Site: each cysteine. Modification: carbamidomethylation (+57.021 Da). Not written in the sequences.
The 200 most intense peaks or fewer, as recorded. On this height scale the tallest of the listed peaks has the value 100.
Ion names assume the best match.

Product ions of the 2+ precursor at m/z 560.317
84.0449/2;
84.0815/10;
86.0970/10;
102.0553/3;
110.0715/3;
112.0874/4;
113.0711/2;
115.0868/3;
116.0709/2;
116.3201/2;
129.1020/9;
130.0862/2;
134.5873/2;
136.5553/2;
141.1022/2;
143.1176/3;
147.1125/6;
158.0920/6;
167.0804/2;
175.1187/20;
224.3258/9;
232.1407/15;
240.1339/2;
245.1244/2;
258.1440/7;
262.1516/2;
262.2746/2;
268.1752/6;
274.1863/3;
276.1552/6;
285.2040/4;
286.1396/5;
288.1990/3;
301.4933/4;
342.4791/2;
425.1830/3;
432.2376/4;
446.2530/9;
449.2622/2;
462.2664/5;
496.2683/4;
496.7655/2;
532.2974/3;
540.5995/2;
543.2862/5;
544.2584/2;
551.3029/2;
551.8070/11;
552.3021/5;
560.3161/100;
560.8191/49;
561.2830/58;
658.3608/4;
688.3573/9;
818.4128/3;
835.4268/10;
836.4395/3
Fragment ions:
imm(E-18)	84.04
imm(K-17)	84.08
imm(L/I)	86.10
imm(E)	102.06
imm(R-17)	112.09
y1-17	158.09
y1	175.12
y2-17	245.12
y2	262.15
b2-17	268.18
b2	285.20
y4	462.27
y8(2+)	496.27
y8(2+) iso1	496.77
precursor-18(2+)	551.30
precursor-17(2+)	551.81
precursor(2+)	560.32
precursor(2+) iso1	560.82
b5	658.36
y6	688.36
y7-17	818.41
y7	835.43
Matches: {"KRFPEISSR": "confident, 99%"}
Monoisotopic mass: 1118.6196 Da
Intensity explained: 58%
Backbone bonds with an ion: 6 of 8
Observed mass: 1118.619 Da

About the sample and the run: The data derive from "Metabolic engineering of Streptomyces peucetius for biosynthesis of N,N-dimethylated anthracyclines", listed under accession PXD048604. Origin (species): Streptomyces peucetius subsp. caesius. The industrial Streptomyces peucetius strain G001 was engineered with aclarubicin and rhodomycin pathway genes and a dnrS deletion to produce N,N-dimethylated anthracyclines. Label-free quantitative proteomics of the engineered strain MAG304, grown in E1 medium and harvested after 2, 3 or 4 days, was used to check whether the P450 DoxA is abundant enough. Digestion: trypsin. The fragmentation method was HCD, and the measurements were made on Q Exactive HF.